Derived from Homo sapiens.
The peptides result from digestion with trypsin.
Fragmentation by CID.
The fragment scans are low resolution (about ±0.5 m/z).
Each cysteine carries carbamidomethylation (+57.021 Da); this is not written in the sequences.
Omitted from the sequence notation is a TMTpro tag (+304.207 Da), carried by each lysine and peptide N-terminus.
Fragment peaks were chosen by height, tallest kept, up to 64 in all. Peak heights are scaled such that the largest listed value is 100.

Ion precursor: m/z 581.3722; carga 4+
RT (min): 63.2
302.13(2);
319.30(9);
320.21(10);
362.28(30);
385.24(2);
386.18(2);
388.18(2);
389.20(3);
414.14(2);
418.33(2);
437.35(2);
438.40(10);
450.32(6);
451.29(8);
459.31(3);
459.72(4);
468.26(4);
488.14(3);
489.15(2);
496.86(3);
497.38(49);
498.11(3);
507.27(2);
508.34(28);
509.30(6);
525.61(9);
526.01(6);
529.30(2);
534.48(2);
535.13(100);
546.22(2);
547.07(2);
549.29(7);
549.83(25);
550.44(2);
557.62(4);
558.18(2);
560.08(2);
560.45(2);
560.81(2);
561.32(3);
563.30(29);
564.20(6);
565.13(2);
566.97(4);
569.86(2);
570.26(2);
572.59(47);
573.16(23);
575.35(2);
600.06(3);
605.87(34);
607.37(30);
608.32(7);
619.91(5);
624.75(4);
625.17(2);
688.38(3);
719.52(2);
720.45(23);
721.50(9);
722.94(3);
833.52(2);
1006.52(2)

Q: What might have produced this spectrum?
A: KVTTTVHNIIVGK (0.99)

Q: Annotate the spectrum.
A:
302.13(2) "?";
319.30(9) "?";
320.21(10) "?";
362.28(30) "y7+++";
385.24(2) "?";
386.18(2) "?";
388.18(2) "?";
389.20(3) "?";
414.14(2) "?";
418.33(2) "?";
437.35(2) "?";
438.40(10) "?";
450.32(6) "?";
451.29(8) "y1";
459.31(3) "?";
459.72(4) "?";
468.26(4) "?";
488.14(3) "?";
489.15(2) "?";
496.86(3) "?";
497.38(49) "b8+++";
498.11(3) "?";
507.27(2) "?";
508.34(28) "y2";
509.30(6) "y2 M+1";
525.61(9) "?";
526.01(6) "?";
529.30(2) "?";
534.48(2) "?";
535.13(100) "b9+++";
546.22(2) "?";
547.07(2) "?";
549.29(7) "?";
549.83(25) "?";
550.44(2) "?";
557.62(4) "?";
558.18(2) "?";
560.08(2) "?";
560.45(2) "?";
560.81(2) "?";
561.32(3) "?";
563.30(29) "?";
564.20(6) "?";
565.13(2) "?";
566.97(4) "?";
569.86(2) "?";
570.26(2) "?";
572.59(47) "b10+++";
573.16(23) "?";
575.35(2) "?";
600.06(3) "?";
605.87(34) "b11+++";
607.37(30) "y3";
608.32(7) "y3 M+1";
619.91(5) "b6++";
624.75(4) "?";
625.17(2) "?";
688.38(3) "b7++";
719.52(2) "?";
720.45(23) "y4";
721.50(9) "y4 M+1";
722.94(3) "?";
833.52(2) "y5";
1006.52(2) "?"

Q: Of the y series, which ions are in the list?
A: y1, y2, y3, y4, y5 and y7.

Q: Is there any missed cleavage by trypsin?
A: n = 1; after K1.